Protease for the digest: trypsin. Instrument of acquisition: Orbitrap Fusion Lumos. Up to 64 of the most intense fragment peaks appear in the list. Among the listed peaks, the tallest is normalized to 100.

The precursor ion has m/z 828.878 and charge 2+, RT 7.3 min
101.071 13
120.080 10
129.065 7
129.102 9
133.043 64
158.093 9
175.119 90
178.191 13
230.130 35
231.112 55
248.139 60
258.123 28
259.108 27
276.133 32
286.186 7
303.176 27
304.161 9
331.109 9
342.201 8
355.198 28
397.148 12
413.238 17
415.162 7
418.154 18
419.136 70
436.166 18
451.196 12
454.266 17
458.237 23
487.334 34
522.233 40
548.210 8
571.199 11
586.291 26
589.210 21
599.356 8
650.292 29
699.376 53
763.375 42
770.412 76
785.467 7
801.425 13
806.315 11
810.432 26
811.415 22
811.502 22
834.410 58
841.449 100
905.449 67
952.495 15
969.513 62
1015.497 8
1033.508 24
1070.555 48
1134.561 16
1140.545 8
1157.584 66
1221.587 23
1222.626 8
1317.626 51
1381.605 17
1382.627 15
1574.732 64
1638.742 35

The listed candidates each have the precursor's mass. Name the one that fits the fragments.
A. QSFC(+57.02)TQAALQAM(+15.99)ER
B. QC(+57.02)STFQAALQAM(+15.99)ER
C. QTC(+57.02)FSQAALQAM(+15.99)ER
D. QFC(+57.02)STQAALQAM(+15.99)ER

Answer: D

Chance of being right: 99%
Peak identities:
175.119 y1
304.161 y2
451.196 y3
522.233 y4
650.292 y5
763.375 y6
834.410 y7
905.449 y8
1033.508 y9
1134.561 y10
1221.587 y11
1381.605 y12
276.133 b2
436.166 b3
158.093 y1-NH3
458.237 y4-CH4SO
586.291 y5-CH4SO
699.376 y6-CH4SO
770.412 y7-CH4SO
841.449 y8-CH4SO
969.513 y9-CH4SO
1015.497 y9-H2O
1070.555 y10-CH4SO
1157.584 y11-CH4SO
1317.626 y12-CH4SO
258.123 b2-H2O
259.108 b2-NH3
418.154 b3-H2O
419.136 b3-NH3
806.315 b7-NH3
101.071 a1
248.139 a2
120.080 Imm-F
133.043 Imm-C(cam)